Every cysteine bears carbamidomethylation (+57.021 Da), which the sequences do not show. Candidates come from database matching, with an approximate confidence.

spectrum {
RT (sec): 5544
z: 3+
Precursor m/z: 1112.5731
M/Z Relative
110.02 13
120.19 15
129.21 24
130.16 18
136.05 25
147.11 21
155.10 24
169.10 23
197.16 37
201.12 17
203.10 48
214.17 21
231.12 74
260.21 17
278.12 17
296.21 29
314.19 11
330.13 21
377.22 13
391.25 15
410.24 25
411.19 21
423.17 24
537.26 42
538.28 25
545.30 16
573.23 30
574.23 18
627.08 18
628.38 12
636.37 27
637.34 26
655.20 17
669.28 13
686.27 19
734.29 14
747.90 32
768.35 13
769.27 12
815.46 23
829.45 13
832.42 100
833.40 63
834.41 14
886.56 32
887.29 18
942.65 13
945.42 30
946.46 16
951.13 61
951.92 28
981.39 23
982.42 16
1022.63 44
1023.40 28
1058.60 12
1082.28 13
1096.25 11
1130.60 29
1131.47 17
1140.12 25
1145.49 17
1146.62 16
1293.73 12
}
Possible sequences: {"VMVTSHLGRPTEGEYNEE(+14.02)FSLLPVVNYLK": "75%", "VMVTSHLGRPTEGEYNE(+14.02)EFSLLPVVNYLK": "10%"}
The site of the modification is ambiguous.
Peak annotations (first sequence): y1 (147.11), y2 (260.21), y3 (423.17), y4 (537.26), y5 (636.37), y7 (832.42), y8 (945.42), y9 (1058.60), b2 (231.12), b3 (330.13), b6 (655.20), b7 (768.35), b9 (981.39), b14++ (747.90), b15++ (829.45), b16++ (886.56), b17++ (951.13), b18++ (1022.63), b19++ (1096.25), y7-NH3 (815.46), b20-H2O++ (1130.60), a2 (203.10), imm H (110.02), imm Y (136.05), y7 13C (833.40), y8 13C (946.46), b9 13C (982.42)

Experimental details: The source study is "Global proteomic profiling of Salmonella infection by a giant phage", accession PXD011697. The biological source of the sample is Salmonella phage SPN3US. Proteolysis: trypsin. MS used: Orbitrap Fusion Lumos. Fragment tolerance: 0.5 m/z.